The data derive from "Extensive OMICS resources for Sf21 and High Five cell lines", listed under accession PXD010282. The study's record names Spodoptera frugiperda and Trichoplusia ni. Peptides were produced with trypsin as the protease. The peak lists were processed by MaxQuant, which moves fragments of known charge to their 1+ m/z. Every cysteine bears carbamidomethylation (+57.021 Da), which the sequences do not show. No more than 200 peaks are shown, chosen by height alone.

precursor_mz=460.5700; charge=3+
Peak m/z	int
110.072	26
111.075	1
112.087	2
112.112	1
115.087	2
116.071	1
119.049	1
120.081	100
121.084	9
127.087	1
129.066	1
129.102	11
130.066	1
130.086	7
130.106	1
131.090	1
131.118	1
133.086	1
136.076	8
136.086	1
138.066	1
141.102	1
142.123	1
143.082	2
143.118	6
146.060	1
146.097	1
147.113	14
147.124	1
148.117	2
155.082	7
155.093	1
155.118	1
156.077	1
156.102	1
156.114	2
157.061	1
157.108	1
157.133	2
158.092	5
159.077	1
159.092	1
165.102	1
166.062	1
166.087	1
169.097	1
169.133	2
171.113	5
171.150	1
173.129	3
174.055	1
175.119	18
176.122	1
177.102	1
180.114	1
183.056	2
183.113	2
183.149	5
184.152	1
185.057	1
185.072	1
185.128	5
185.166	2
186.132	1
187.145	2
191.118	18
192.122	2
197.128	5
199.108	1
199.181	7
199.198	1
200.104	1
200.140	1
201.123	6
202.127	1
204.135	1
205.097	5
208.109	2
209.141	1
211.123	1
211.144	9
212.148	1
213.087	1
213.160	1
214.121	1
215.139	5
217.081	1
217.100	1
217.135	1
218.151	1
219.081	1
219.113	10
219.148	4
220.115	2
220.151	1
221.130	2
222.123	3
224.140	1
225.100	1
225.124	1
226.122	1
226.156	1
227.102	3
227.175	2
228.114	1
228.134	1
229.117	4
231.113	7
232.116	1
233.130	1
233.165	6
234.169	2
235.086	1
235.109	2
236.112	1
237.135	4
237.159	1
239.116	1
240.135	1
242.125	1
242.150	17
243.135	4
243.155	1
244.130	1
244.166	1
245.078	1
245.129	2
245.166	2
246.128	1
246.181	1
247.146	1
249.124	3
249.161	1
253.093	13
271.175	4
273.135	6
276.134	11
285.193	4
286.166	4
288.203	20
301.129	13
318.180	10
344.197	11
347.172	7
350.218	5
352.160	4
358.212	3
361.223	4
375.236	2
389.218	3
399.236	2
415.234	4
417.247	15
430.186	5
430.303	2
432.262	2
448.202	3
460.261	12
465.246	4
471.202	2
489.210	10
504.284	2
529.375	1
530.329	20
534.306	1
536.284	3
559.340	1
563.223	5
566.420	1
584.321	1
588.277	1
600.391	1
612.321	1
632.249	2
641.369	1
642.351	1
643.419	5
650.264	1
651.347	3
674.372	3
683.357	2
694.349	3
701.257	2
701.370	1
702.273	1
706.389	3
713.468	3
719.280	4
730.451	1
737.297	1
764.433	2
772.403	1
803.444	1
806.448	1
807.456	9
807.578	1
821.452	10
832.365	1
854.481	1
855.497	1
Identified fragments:
y1: 175.119
y2: 288.203
y3: 417.247
y4: 530.329
y5: 643.419
y6: 730.451
b2: 301.129
b3: 448.202
b4: 563.223
b5: 650.264
b6: 737.297
y1-H2O: 157.108
y1-NH3: 158.092
y2-NH3: 271.175
y3-H2O: 399.236
b3-H2O: 430.186
b5-H2O: 632.249
b6-H2O: 719.280
b7-H2O: 832.365
a2: 273.135
internal-SL-CO: 173.129
internal-SL-H2O: 183.113
internal-LI-CO: 199.181
internal-SL: 201.123
internal-IE-CO: 215.139
internal-IE-H2O: 225.124
internal-LI: 227.175
internal-IE: 243.135
imm H: 110.072
imm R-NH3: 112.087
imm F: 120.081
imm Y: 136.076
imm H isotope: 111.075
imm F isotope: 121.084
y1 isotope: 176.122
internal-SL isotope: 202.127
Best hit: HYFDSSLIEIR, probability 0.99
Modifications: none
Calculated monoisotopic mass: 1378.6881 Da
Explained intensity: 43%
Bond coverage: 9 of 10
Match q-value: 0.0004
Order not fixed by the main ion series: H1-Y2